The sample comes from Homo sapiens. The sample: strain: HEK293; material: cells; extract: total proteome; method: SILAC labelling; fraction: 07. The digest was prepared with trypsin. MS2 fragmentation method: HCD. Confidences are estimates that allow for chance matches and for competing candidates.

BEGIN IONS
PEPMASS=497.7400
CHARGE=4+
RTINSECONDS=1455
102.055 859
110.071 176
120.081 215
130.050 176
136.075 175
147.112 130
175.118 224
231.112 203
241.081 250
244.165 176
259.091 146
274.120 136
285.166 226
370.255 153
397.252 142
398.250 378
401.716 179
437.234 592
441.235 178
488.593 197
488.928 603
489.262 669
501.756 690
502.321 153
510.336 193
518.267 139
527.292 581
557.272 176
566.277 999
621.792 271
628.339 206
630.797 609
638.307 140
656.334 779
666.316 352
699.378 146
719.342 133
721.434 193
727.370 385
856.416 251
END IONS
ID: RQLEEAEEEAQRANASR at M+1 90%
Modified residues: none
Chemical formula: C78H131N29O32
Calculated monoisotopic mass: 1985.9515 Da
What each peak is: imm(E) (102.055); y(1) (175.118); internal EE-H2O (241.081); internal EE (259.091); b(2) (285.166); a(3) (370.255); b(3) (398.250); y(7) 2+ (401.716); y(8) 2+ (437.234); y(9) 2+ (501.756); y(5) (518.267); b(4) (527.292); y(10)-H2O 2+ (557.272); y(10) 2+ (566.277); y(11)-H2O 2+ (621.792); a(5) (628.339); y(11) 2+ (630.797); b(5) (656.334); y(12) 2+ (666.316); a(6) (699.378); b(6) (727.370); b(7) (856.416)